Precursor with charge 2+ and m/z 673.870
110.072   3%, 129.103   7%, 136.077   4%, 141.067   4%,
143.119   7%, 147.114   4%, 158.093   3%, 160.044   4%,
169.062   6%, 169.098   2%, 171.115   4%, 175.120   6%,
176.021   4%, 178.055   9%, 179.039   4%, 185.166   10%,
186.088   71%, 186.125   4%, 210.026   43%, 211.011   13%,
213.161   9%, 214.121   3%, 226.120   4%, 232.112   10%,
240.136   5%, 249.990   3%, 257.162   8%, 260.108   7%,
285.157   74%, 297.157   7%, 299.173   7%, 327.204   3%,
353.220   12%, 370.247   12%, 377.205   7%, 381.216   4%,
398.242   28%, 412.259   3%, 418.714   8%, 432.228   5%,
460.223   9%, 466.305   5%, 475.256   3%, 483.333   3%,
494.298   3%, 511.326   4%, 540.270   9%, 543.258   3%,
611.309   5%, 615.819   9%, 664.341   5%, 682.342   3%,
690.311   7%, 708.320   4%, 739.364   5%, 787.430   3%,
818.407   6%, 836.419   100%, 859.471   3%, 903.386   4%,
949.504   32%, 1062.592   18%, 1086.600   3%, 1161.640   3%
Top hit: ANVILPGAAYTEK [very strong, 99%]
Elemental formula: C61H99N15O19
Explained intensity: 70%
Order taken from the database: A1-N2, T11-E12
Fragment assignments: y(1)-H2O = 129.103; imm. Y = 136.077; y(1) = 147.114; a(2) = 158.093; b(2)-NH3 = 169.062; VI-CO internal = 185.166; b(2) = 186.088; NV-CO internal = 186.125; VI internal = 213.161; NV internal = 214.121; PGA internal = 226.120; a(3) = 257.162; b(3) = 285.157; PGAA internal = 297.157; NVI internal = 327.204; a(4) = 370.247; y(3) = 377.205; b(4)-NH3 = 381.216; b(4) = 398.242; y(8)++ = 418.714; PGAAY internal = 460.223; y(9)++ = 475.256; a(5) = 483.333; b(5)-NH3 = 494.298; b(5) = 511.326; y(4) = 540.270; y(5) = 611.309; y(6) = 682.342; y(7) = 739.364; y(8)-H2O = 818.407; y(8) = 836.419; y(9) = 949.504; y(10) = 1062.592

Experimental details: The digesting enzyme was trypsin. MS instrument: Q Exactive.